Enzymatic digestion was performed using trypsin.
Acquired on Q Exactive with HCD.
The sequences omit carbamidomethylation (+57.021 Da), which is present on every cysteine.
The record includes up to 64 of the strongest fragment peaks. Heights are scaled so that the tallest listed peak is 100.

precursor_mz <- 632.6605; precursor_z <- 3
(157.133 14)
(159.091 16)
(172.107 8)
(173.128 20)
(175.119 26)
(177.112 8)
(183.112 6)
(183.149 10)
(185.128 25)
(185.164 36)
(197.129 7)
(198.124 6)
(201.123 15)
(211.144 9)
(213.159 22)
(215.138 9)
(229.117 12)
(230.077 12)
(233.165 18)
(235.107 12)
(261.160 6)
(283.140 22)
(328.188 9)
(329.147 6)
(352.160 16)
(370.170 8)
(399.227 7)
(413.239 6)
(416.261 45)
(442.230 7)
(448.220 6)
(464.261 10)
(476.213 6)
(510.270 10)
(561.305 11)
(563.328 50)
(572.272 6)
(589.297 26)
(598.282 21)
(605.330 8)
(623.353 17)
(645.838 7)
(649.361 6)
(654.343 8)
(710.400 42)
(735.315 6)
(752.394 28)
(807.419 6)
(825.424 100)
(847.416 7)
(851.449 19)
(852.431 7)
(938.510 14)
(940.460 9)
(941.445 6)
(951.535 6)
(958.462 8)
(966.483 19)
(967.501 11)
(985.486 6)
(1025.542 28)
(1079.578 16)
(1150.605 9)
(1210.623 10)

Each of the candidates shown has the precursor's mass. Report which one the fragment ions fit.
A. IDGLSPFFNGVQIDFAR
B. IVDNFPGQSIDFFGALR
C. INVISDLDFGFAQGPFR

Which one? B, IVDNFPGQSIDFFGALR. Ion types: b and y; matched: 4 for A, 14 for B and 1 for C.

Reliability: 99%
Marked peaks: 175.119 -> y1, 416.261 -> y4, 563.328 -> y5, 710.400 -> y6, 825.424 -> y7, 938.510 -> y8, 1025.542 -> y9, 1210.623 -> y11, 654.343 -> y12++, 213.159 -> b2, 328.188 -> b3, 442.230 -> b4, 589.297 -> b5, 958.462 -> b9, 807.419 -> y7-H2O, 572.272 -> b5-NH3, 940.460 -> b9-H2O, 941.445 -> b9-NH3, 185.164 -> a2, 561.305 -> a5, 157.133 -> int. AL-CO, 173.128 -> int. SI-CO, 183.112 -> int. SI-H2O, 185.128 -> int. AL, 201.123 -> int. SI, 229.117 -> int. ID, 230.077 -> int. DN, 283.140 -> int. PGQ, 329.147 -> int. VDN, 370.170 -> int. PGQS, 476.213 -> int. VDNF, 598.282 -> int. PGQSID